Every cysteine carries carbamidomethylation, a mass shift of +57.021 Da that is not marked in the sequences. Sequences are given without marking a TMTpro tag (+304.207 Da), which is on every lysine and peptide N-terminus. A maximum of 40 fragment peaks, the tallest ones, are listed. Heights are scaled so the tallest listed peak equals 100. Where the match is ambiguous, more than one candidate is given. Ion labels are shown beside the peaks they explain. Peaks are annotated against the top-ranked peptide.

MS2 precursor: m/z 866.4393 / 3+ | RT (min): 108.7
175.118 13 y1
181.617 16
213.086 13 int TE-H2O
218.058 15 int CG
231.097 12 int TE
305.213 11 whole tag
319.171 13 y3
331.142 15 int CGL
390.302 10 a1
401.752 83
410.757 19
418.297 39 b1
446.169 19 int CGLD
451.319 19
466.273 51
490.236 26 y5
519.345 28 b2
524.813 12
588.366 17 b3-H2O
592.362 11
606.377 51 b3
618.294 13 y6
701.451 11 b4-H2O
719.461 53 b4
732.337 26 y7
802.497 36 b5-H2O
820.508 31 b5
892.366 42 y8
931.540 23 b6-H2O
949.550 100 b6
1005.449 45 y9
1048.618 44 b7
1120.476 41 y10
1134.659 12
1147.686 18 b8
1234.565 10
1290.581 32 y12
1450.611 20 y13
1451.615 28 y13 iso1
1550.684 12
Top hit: ITSLTEVVCGLDLCNQGNSGR - 99%
Error: +2.0 ppm; Cleavages seen: 17 of 20; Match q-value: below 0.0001; Neutral mass: 2596.296 Da; Residues whose order the peaks leave open: G10-L11, G17-N18, S19-G20

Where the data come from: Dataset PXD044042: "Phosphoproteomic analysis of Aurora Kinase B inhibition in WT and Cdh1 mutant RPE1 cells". Material from Homo sapiens was analysed. Sample conditions: strain: RPE1; material: cells; tmt mix: wild type and Cdh1 mutant, barasertib and untreated. Digested with trypsin. Acquired on Orbitrap Eclipse with HCD.